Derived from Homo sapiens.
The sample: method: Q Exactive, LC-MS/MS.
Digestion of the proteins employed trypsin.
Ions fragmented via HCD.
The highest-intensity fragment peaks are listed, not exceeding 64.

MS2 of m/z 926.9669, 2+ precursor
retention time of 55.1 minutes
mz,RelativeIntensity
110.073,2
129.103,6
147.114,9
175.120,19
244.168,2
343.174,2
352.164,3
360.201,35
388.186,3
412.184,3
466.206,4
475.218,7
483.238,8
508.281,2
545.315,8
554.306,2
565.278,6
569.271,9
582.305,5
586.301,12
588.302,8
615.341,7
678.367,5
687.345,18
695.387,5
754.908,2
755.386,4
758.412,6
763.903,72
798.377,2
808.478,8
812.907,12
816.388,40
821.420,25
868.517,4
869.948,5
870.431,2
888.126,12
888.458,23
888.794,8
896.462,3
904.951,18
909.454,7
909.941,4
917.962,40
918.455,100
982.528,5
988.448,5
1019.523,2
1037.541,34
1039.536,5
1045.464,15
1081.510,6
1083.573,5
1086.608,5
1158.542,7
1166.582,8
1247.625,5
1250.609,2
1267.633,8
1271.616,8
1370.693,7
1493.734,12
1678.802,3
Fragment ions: 175.12 y1; 360.20 y3; 586.30 y5; 687.35 y6; 816.39 y7; 466.21 y8^2; 988.45 y9; 1045.46 y10; 1158.54 y11; 1271.62 y12; 1370.69 y13; 763.90 y14^2; 821.42 y15^2; 869.95 y16^2; 483.24 b4; 582.31 b5; 695.39 b6; 808.48 b7; 1037.54 b10; 1166.58 b11; 1267.63 b12; 1493.73 b14; 1678.80 b16; 343.17 y3-NH3; 569.27 y5-NH3; 798.38 y7-H2O; 754.91 y14-H2O^2; 755.39 y14-NH3^2; 812.91 y15-NH3^2; 565.28 b5-NH3; 678.37 b6-NH3; 1019.52 b10-H2O; 1250.61 b12-NH3; 554.31 a5; 917.96 p-H2O^2; 918.46 p-NH3^2; 412.18 internal-PEGQ
Suggested sequence: NPDRVLIGGDETPEGQR - firm
PTMs: none | Molecular formula: C76H125N25O29 | Calculated monoisotopic mass: 1851.9075 Da | Bonds covered: 14 of 16 | Protein: UDP-glucose 6-dehydrogenase (UGDH, O60701) | Protein positions: 174-190 | Organism: Homo sapiens